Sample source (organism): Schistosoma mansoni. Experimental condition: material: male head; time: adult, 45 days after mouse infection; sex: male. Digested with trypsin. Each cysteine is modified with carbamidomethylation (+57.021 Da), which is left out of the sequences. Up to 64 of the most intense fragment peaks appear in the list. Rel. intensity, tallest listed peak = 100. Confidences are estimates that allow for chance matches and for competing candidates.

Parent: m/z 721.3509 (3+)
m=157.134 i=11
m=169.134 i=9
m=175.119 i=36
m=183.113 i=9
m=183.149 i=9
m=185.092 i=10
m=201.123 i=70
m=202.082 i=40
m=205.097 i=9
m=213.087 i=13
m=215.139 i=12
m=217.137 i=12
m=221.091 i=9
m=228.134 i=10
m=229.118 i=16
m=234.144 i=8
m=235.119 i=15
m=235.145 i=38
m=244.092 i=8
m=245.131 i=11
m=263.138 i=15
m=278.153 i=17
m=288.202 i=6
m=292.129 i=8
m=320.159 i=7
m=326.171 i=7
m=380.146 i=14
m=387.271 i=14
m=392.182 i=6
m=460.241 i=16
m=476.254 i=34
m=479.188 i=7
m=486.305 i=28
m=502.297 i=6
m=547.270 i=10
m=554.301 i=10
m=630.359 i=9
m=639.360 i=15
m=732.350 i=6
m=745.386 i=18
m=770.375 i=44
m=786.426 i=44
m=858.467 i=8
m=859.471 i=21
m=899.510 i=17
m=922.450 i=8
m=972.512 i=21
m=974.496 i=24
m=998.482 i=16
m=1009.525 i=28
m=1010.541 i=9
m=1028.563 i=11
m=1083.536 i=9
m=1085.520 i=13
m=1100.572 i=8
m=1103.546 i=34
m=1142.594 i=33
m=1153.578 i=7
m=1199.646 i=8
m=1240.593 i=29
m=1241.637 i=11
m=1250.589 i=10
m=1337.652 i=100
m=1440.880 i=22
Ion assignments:
- y1, 175.119
- a2, 235.145
- b2-H2O, 245.131
- b2, 263.138
- y2, 288.202
- b3, 320.159
- PHED internal, 479.188
- y4, 486.305
- y7, 859.471
- y8, 974.496
- y9-H2O, 1085.520
- y9, 1103.546
- y10, 1240.593
- y11, 1337.652
Best candidate: VYGFAESAPHEDIMEPTLR
Match probability: 0.90
Formula: C96H144N24O31S
Theoretical neutral mass: 2161.0150 Da
Explained intensity: 32%
Bond coverage: 10 of 18
Organism: Schistosoma mansoni
Residues whose order the peaks leave open: V1-Y2, F4-A8, I13-E15, P16-T17